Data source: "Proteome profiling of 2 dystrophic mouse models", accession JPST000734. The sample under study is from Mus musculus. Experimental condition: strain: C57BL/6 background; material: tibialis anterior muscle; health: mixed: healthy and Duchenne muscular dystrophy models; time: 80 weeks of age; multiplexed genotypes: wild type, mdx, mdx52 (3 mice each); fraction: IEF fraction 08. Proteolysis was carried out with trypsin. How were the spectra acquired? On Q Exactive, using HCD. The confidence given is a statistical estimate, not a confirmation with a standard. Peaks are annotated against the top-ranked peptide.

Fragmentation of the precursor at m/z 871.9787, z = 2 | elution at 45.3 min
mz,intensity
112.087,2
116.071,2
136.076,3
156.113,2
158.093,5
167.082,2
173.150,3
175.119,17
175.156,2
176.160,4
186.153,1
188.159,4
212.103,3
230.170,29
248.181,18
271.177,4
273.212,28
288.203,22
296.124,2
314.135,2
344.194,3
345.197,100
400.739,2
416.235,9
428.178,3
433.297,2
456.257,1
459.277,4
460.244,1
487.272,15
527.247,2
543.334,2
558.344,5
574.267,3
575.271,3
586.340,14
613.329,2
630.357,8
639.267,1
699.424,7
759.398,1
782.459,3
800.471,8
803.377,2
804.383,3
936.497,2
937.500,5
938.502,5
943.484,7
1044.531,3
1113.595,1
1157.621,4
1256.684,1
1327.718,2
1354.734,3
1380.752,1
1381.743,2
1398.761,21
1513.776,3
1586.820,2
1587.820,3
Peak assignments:
112.087,imm. R-NH3
158.093,y(1)-NH3
175.119,y(1)
230.170,tag ion
271.177,y(2)-NH3
288.203,y(2)
296.124,internal PSE-H2O
314.135,internal PSE
345.197,b(1)
416.235,b(2)
428.178,internal PSEN
459.277,a(3)
487.272,b(3)
527.247,internal PSENV
558.344,a(4)
586.340,b(4)
613.329,y(5)-NH3
630.357,y(5)
699.424,b(5)
759.398,y(6)
782.459,b(6)-H2O
800.471,b(6)
943.484,y(8)
1044.531,y(9)
1113.595,b(9)
1157.621,y(10)
1256.684,y(11)
1327.718,y(12)
1380.752,y(13)-H2O
1381.743,y(13)-NH3
1398.761,y(13)
Possible identities: {"(tmt)-N(deam)AAVLTPSENVEIR": "99%"}
Calculated mass: 1741.9413 Da | Mass error: +0.9 ppm | Explained intensity: 72% | Bond coverage: 10 of 13 | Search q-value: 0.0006 | Protein: Obscurin (Obscn, A2AAJ9) | Protein positions: 2456-2469 | Order taken from the database: P7-S8, N10-E12